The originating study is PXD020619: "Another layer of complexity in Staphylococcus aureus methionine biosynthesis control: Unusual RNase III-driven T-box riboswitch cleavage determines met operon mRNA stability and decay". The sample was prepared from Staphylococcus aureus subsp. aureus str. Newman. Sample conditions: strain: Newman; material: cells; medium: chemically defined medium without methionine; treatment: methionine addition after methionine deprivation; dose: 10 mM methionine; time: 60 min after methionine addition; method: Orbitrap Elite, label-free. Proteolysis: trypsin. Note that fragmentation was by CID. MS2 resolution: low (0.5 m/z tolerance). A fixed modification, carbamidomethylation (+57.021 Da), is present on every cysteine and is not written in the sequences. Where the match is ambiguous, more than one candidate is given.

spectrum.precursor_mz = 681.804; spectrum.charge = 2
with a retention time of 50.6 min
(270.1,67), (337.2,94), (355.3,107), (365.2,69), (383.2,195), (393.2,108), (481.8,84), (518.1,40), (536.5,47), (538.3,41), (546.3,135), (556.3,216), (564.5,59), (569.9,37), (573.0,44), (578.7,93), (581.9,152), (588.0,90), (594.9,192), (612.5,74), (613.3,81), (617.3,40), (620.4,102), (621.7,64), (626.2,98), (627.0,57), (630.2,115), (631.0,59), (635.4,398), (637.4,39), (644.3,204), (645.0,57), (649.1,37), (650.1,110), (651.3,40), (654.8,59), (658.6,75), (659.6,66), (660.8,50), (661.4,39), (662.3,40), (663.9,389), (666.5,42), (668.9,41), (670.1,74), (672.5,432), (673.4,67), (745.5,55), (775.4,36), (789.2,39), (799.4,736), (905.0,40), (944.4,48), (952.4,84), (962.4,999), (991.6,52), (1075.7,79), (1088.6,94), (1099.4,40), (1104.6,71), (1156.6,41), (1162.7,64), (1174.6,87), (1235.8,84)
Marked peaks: 270.1 is b3-H2O+, 383.2 is b4-H2O+, 393.2 is y3+, 481.8 is y7++, 546.3 is b5-H2O+, 556.3 is y4+, 581.9 is y9++, 617.3 is y10++, 661.4 is b6-H2O+, 672.5 is p-H2O++, 789.2 is b7-H2O+, 799.4 is y6+, 944.4 is y7-H2O+, 952.4 is b8-H2O+, 962.4 is y7+, 1075.7 is y8+, 1099.4 is b9-H2O+, 1162.7 is y9+
Shortlist:
1. EASIYDQYM(ox)AR - 99%
Calculated monoisotopic mass: 1361.5922 Da
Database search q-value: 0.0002
Neutral mass: 1361.593 Da
Order not fixed by the main ion series: D6-Q7, M9-R11